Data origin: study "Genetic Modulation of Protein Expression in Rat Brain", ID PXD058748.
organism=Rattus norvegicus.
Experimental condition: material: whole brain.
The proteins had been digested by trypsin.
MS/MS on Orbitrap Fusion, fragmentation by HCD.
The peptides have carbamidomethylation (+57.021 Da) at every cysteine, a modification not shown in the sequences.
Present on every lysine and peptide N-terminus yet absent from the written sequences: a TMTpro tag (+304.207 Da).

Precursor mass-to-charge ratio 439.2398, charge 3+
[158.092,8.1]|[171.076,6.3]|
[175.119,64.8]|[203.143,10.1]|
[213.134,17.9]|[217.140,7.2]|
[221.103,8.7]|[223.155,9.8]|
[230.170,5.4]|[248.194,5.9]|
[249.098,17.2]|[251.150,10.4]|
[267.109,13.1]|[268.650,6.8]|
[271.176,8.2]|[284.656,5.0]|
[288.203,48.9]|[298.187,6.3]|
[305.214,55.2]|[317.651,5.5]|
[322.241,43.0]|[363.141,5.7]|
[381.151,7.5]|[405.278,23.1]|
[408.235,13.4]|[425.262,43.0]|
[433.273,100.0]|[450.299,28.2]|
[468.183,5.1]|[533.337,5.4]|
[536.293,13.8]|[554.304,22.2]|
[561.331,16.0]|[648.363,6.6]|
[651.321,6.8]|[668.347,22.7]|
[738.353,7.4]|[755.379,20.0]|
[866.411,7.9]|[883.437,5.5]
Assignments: [(158.092, "y1-NH3"), (175.119, "y1"), (213.134, "y3++"), (223.155, "int. HL-CO"), (249.098, "int. EH-H2O"), (251.150, "int. HL"), (267.109, "int. EH"), (268.650, "y4-H2O++"), (271.176, "y2-NH3"), (288.203, "y2"), (305.214, "cleaved tag"), (363.141, "int. NEH-H2O"), (381.151, "int. NEH"), (405.278, "a1"), (408.235, "y3-NH3"), (425.262, "y3"), (433.273, "b1"), (468.183, "int. SNEH"), (533.337, "a2"), (536.293, "y4-H2O"), (554.304, "y4"), (561.331, "b2"), (648.363, "b3"), (651.321, "y5-NH3"), (668.347, "y5"), (738.353, "y6-NH3"), (755.379, "y6"), (866.411, "y7-NH3"), (883.437, "y7")]
Best hit: QQSNEHLR (prob. 99%)
Mods: only the fixed ones
Calculated monoisotopic mass: 1314.6965 Da
Precursor error: +0.8 ppm
Matched intensity: 82%
Bonds covered: 7 of 7
Measured neutral mass: 1314.698 Da
Order taken from the database: none